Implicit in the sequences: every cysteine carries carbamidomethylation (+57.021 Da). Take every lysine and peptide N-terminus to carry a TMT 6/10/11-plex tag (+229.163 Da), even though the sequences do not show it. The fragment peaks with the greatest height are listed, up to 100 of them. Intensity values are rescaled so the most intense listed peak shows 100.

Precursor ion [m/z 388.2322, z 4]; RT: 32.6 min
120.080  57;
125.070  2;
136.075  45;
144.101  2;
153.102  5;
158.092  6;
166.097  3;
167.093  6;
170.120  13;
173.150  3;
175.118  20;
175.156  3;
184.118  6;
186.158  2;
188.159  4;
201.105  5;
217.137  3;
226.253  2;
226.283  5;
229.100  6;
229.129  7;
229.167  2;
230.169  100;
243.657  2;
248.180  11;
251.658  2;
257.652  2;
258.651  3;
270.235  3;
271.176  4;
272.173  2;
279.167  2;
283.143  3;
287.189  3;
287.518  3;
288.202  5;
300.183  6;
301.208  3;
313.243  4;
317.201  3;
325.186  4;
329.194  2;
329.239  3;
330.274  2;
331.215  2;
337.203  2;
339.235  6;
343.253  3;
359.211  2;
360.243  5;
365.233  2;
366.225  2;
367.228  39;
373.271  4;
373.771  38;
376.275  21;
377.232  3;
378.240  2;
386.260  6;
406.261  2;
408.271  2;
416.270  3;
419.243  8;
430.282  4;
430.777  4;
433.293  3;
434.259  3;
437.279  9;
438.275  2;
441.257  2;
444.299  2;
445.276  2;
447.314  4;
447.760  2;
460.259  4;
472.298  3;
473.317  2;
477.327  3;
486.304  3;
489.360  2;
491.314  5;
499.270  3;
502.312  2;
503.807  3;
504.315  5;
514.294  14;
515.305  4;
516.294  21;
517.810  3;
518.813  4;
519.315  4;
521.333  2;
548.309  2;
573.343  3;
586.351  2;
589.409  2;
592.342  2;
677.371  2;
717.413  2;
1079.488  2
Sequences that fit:
1. HFYKPMLR (near certain, 99%)
Modifications: only the fixed ones
Calculated monoisotopic mass: 1548.9005 Da
Precursor error: -0.5 ppm
Explained intensity: 55%
Cleavages seen: 7 of 7
Annotation: 120.080 imm F | 136.075 imm Y | 158.092 y1-NH3+ | 175.118 y1+ | 184.118 b1++ | 230.169 intact tag | 257.652 b2++ | 258.651 y4++ | 271.176 y2-NH3+ | 288.202 y2+ | 339.235 a1+ | 367.228 b1+ | 419.243 y3+ | 437.279 y5++ | 486.304 a2+ | 499.270 y4-NH3+ | 514.294 b2+ | 516.294 y4+ | 517.810 b4++ | 518.813 y6++ | 519.315 y6++ isotope | 592.342 y7++ | 677.371 b3+

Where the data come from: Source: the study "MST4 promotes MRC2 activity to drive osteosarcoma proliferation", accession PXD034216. The sample comes from Homo sapiens. Conditions of this sample: strain: SaOS-2; material: osteosarcoma cells; tmt mix: MST4 overexpression and empty vector control, three replicates each. The digesting enzyme was trypsin. The instrument was Orbitrap Fusion, and the fragmentation method was HCD.